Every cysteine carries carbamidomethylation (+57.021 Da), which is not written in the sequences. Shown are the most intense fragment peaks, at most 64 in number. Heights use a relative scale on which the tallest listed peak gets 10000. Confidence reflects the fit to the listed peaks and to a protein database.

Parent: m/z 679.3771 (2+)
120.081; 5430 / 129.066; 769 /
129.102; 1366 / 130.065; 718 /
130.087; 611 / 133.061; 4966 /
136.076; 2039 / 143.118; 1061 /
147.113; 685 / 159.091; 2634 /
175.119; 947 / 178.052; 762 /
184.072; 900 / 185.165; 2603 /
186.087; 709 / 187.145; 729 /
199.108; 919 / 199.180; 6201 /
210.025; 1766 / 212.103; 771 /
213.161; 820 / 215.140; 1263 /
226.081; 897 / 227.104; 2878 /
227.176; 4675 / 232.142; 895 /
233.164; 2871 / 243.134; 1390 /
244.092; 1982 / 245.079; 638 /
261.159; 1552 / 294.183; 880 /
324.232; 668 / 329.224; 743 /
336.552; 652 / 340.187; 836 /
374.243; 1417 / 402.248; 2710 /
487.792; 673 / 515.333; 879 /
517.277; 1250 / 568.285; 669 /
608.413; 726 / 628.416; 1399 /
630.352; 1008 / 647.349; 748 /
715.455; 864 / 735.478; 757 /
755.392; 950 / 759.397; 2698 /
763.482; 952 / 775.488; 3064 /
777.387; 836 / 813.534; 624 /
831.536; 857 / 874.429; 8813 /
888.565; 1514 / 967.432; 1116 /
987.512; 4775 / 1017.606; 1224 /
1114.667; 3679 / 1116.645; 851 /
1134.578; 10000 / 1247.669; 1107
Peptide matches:
* DQPEIFLIQVR | high
Precursor mass error: -0.4 ppm | Share of listed intensity explained: 22% | Bonds covered: 8 of 10 | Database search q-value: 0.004 | Source protein: Phosphoenolpyruvate-dependent phosphotransferase system (ptsP, P37177) | Residues: 530-540 | Organism: Escherichia coli | Termini: one end was not made by the enzyme
Matched peaks:
120.081; 5430 Imm-F / 129.066; 769 n/a /
129.102; 1366 n/a / 130.065; 718 n/a /
130.087; 611 n/a / 133.061; 4966 n/a /
136.076; 2039 n/a / 143.118; 1061 n/a /
147.113; 685 n/a / 159.091; 2634 n/a /
175.119; 947 y1 / 178.052; 762 n/a /
184.072; 900 n/a / 185.165; 2603 n/a /
186.087; 709 n/a / 187.145; 729 n/a /
199.108; 919 n/a / 199.180; 6201 n/a /
210.025; 1766 n/a / 212.103; 771 n/a /
213.161; 820 n/a / 215.140; 1263 n/a /
226.081; 897 b2-18 / 227.104; 2878 n/a /
227.176; 4675 n/a / 232.142; 895 n/a /
233.164; 2871 n/a / 243.134; 1390 n/a /
244.092; 1982 b2 / 245.079; 638 n/a /
261.159; 1552 n/a / 294.183; 880 n/a /
324.232; 668 n/a / 329.224; 743 n/a /
336.552; 652 n/a / 340.187; 836 int PEI /
374.243; 1417 int IFL / 402.248; 2710 y3 /
487.792; 673 n/a / 515.333; 879 y4 /
517.277; 1250 n/a / 568.285; 669 n/a /
608.413; 726 n/a / 628.416; 1399 y5 /
630.352; 1008 n/a / 647.349; 748 n/a /
715.455; 864 n/a / 735.478; 757 n/a /
755.392; 950 n/a / 759.397; 2698 n/a /
763.482; 952 n/a / 775.488; 3064 y6 /
777.387; 836 n/a / 813.534; 624 n/a /
831.536; 857 n/a / 874.429; 8813 n/a /
888.565; 1514 y7 / 967.432; 1116 n/a /
987.512; 4775 n/a / 1017.606; 1224 y8 /
1114.667; 3679 y9 / 1116.645; 851 n/a /
1134.578; 10000 n/a / 1247.669; 1107 n/a

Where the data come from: Species in the dataset: Escherichia coli and Saccharomyces cerevisiae. The sample: material: recombinant Trx-Pol32 RBM (aa 248-264) fusion protein expressed in E. coli; treatment: in vitro kinase reaction with TAP-tagged Cdc5. The protease used was trypsin. Fragmentation was carried out by HCD, with Orbitrap Exploris 480 as the instrument.